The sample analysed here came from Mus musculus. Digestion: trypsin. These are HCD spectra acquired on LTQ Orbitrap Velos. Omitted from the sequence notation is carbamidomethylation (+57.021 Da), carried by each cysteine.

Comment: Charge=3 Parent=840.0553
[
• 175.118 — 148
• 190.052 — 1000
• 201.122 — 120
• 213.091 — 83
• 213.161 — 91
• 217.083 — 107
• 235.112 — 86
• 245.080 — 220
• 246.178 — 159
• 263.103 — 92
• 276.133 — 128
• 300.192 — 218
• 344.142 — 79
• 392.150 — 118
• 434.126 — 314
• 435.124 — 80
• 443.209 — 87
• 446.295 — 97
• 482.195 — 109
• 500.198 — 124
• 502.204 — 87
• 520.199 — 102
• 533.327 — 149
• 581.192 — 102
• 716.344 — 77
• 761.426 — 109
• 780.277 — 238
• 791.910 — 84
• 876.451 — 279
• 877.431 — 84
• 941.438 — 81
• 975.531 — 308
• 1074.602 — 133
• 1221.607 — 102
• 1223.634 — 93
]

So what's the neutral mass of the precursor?
That works out to 2517.144 Da: (m/z − 1.00728) × 3.

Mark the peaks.
246.178 y2 +VK, 446.295 y4 +SI, 533.327 y5 +S, 761.426 y7 +EV, 876.451 y8 +D, 975.531 y9 +V, 1074.602 y10 +V, 190.052 b1 +[+42.0106]-M[+15.9949], 434.126 b3 +ED, 581.192 b4 +F, 780.277 b6 +QA, 201.122 int. SI, 217.083 int. SE, 263.103 int. DF, 276.133 int. FQ, 300.192 int. SIV, 344.142 int. VDE, 443.209 int. VVDE, 520.199 int. EDFQ

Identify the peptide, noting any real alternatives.
1. [+42.0106]-M[+15.9949]EDFQASEETAFVVDEVSSIVK | 99%

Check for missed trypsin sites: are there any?
It has none.

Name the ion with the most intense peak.
That peak, m/z 190.052, is b1: the first residue (M), charge 1+.